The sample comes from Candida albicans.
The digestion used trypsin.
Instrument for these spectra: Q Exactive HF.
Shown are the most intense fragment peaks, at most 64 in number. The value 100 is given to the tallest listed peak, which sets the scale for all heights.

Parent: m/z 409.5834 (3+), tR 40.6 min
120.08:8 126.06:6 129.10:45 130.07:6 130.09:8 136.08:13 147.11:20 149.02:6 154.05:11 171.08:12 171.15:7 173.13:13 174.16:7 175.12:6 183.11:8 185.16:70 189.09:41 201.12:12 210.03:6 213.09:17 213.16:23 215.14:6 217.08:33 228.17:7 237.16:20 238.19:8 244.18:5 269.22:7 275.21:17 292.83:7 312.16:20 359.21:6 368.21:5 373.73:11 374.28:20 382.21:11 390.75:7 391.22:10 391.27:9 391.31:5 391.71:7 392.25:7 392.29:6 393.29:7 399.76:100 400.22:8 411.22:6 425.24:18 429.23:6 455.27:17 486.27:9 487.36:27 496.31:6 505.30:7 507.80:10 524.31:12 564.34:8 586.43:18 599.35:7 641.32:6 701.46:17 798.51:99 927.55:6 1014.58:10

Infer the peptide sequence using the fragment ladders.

The precursor at m/z 409.5834, charge 3+, has a neutral mass of 1225.728 Da.

The y series is read from the C-terminus and starts from water plus a proton (19.018):
y1 147.11: +128.09 = K
y2 275.21: +128.10 = K
y3 374.28: +99.07 = V
y4 487.36: +113.08 = L/I
y5 586.43: +99.07 = V
y6 701.46: +115.03 = D
y7 798.51: +97.05 = P
y8 927.55: +129.04 = E
y9 1014.58: +87.03 = S
Whole peptide (MH+) minus the last y ion: 212.16 = maybe L/I + V; order not shown

b ions, from the N-terminus, starting at a proton (1.007):
b2 213.16: +212.15 = maybe L/I + V; order not shown
b4 429.23: +216.07 = maybe D + T, or E + S; order not shown
b6 641.32: +212.09 = maybe D + P; order not shown

That gives <gap 212.15>SEPDVLVKK; these steps do not settle the rest. Read L as L or I.

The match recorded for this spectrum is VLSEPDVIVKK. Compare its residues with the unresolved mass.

The gap of 212.15 is VL, calculated 212.152.
Calculated mass 1225.728 Da; observed 1225.728 Da.

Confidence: 0.99
Identified fragments: [(129.10, "y1-H2O"), (130.09, "y1-NH3"), (147.11, "y1"), (173.13, "int. LS-CO"), (183.11, "int. LS-H2O"), (185.16, "a2"), (189.09, "int. SE-CO"), (201.12, "int. LS"), (213.09, "int. PD"), (213.16, "b2"), (217.08, "int. SE"), (228.17, "int. VK"), (244.18, "y4^2"), (275.21, "y2"), (312.16, "int. PDV"), (374.28, "y3"), (390.75, "y7-H2O^2"), (399.76, "y7^2"), (411.22, "b4-H2O"), (425.24, "int. PDVI"), (429.23, "b4"), (455.27, "y8-H2O^2"), (487.36, "y4"), (507.80, "y9^2"), (524.31, "int. PDVIV"), (564.34, "y10^2"), (586.43, "y5"), (641.32, "b6"), (701.46, "y6"), (798.51, "y7"), (927.55, "y8"), (1014.58, "y9")]